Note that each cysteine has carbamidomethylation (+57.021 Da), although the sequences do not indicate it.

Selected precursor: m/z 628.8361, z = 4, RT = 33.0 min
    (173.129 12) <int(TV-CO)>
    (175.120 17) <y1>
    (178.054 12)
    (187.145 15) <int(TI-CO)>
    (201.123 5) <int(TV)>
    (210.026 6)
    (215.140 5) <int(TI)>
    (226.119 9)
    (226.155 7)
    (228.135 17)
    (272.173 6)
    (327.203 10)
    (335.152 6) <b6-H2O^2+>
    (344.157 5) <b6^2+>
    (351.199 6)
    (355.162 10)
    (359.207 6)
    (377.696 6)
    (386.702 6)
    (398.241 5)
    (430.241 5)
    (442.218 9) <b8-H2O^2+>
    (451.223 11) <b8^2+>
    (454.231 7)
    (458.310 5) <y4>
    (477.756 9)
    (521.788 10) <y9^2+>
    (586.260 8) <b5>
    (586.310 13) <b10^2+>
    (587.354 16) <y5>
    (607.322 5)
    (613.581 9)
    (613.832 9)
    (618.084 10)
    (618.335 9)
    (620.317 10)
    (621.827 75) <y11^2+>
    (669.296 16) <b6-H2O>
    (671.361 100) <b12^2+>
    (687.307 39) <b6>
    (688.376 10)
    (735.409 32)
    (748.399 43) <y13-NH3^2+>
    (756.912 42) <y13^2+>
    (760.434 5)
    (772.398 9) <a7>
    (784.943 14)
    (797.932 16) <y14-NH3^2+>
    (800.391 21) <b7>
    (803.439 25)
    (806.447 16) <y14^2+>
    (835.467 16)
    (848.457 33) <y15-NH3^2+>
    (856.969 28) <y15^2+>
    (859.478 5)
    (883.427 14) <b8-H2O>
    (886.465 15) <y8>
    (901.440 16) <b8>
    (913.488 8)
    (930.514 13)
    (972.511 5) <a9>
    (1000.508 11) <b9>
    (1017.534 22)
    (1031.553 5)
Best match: DGREQTITVK(carb)VAERPSDEVLAR 0.90
Mods: carbamylation on K10
Chemical formula: C104H178N34O38
Calculated mass: 2511.3041 Da
Share of listed intensity explained: 66%
Cleavages seen: 13 of 21
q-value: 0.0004
Measured neutral mass: 2511.315 Da

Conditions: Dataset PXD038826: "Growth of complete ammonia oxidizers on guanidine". The sample under study is from Candidatus Nitrospira inopinata. Enzyme used for proteolysis: trypsin. Instrument: Q Exactive HF (fragmentation by HCD).